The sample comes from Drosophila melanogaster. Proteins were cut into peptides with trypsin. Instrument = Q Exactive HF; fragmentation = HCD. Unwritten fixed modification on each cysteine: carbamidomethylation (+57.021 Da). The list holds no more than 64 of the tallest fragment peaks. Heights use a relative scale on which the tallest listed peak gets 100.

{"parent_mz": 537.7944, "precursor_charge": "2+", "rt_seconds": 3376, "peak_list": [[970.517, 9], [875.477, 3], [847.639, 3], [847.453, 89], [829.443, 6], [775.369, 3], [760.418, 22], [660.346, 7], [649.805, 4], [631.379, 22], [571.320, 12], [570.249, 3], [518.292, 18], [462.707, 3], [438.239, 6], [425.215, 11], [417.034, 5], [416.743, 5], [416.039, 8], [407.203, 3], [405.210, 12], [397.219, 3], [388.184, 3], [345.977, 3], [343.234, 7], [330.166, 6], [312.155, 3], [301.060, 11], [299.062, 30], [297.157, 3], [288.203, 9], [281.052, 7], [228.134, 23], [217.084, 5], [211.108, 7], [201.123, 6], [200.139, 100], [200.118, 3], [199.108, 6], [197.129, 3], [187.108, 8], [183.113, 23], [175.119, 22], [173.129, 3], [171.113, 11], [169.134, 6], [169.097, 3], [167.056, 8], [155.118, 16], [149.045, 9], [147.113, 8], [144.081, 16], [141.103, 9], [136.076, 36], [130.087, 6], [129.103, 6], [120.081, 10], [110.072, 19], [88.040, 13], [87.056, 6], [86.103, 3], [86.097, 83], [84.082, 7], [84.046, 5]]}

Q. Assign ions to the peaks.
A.
  84.05 imm E-H2O
  86.10 imm L/I
  87.06 a1
  173.13 int(LS-CO)
  175.12 y1
  183.11 int(LS-H2O)
  200.14 a2
  201.12 int(LS)
  211.11 b2-NH3
  217.08 int(SE)
  228.13 b2
  297.16 b3-H2O
  312.16 int(LSE-H2O)
  330.17 int(LSE)
  388.18 y3-NH3
  405.21 y3
  518.29 y4
  631.38 y5
  760.42 y6
  829.44 y7-H2O
  847.45 y7

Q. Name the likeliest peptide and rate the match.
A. NLSELLTER [confident, 99%]

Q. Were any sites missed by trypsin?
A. Missed cleavages: none.